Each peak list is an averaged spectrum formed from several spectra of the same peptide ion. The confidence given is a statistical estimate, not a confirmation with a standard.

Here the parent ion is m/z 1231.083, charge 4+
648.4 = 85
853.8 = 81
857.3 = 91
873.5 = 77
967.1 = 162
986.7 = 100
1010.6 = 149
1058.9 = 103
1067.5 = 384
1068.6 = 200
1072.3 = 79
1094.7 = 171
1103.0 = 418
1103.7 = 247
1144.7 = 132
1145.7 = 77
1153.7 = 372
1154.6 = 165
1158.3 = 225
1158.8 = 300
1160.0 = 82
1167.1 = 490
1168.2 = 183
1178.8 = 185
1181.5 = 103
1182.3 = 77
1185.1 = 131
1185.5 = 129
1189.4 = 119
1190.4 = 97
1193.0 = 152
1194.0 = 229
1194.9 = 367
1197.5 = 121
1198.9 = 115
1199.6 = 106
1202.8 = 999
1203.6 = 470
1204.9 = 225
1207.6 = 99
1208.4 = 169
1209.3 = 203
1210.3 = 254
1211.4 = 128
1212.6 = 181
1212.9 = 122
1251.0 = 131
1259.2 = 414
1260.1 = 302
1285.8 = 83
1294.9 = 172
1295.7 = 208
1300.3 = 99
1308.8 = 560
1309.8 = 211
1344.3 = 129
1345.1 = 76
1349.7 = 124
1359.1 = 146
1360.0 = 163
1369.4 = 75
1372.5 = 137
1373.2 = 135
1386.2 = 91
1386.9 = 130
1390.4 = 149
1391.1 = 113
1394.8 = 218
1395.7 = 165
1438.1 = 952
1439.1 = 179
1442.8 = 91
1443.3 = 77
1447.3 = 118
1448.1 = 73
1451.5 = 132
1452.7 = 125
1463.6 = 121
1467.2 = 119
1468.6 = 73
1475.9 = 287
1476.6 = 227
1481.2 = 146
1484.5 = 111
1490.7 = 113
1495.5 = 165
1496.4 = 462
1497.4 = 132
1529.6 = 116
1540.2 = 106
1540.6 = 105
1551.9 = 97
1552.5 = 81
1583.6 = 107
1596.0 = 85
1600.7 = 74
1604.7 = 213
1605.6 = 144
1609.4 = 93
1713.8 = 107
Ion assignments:
1202.8	y21++ or b22++
1308.8	y23++
1167.1	y20++
1496.4	b41+++
1103.0	y19++
1259.2	y22++
1067.5	y18++
1153.7	b21++
1475.9	y26++
1394.8	b26++
1604.7	y28++
1495.5	b28++
967.1	y16++
1390.4	y24++
1359.1	b25++
1447.3	y25++
1529.6	b14+
1713.8	b16+
1540.2	y27++
986.7	b18++
1442.8	b13+
648.4	y5+
1552.5	b29++
1072.3	b20++
1600.7	b15+
Peptide candidates:
1. VTDGVVTDEIHYLSAIEEGNYVIAQANSNLDEEGHFVEDLVTC(cam)R | 99%
Elemental formula: C212H326N56O77S
Intensity explained: 35%
Bonds covered: 17 of 43
Protein match: DNA-directed RNA polymerase subunit beta (rpoB, P0A8V2)
Location: 594-637

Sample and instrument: Species of origin: Escherichia coli. Fragmentation type: CID. MS2 resolution: low (0.5 m/z tolerance).